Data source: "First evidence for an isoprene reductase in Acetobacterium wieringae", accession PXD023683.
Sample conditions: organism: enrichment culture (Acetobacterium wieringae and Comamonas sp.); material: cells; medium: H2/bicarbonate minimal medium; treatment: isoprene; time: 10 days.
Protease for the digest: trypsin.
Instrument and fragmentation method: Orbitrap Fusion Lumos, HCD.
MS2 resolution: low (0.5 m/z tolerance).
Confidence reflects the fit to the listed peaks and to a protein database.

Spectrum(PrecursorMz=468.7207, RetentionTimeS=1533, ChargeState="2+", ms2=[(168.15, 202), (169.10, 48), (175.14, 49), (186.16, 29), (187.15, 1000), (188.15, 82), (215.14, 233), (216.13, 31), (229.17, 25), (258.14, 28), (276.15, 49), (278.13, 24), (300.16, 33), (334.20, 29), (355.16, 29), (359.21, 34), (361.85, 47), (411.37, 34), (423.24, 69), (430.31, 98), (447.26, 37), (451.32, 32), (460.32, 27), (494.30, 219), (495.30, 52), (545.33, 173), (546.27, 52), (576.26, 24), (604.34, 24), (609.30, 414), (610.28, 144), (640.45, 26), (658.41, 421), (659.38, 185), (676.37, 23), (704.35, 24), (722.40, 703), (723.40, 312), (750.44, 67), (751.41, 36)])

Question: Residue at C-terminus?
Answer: Lysine (K).

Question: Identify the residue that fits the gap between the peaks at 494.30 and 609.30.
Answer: gap=115.00; residue=aspartate (D); residue mass=115.03

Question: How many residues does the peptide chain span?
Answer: Residue count: 8.

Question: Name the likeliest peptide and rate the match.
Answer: DVLDAM[Oxidation]EK
Conf.: 0.99
Other candidates: none close

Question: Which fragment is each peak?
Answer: 276.15 y_2 | 423.24 y_3 | 494.30 y_4 | 609.30 y_5 | 722.40 y_6 | 361.85 y_6^2+ | 411.37 y_7^2+ | 215.14 b_2 | 258.14 y_2-H2O | 704.35 y_6-H2O | 187.15 a_2 | 300.16 a_3 | 495.30 y_4 isotope | 610.28 y_5 isotope | 723.40 y_6 isotope

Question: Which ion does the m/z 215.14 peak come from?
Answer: The peak at m/z 215.14 is assigned to b_2, which represents the first 2 residues (DV), charge 1+.

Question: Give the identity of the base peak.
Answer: That peak, m/z 187.15, is a_2: the first 2 residues (DV), charge 1+, minus CO.

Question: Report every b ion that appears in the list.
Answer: b2.

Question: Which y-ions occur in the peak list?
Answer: y2, y3, y4, y5, y6 and y7.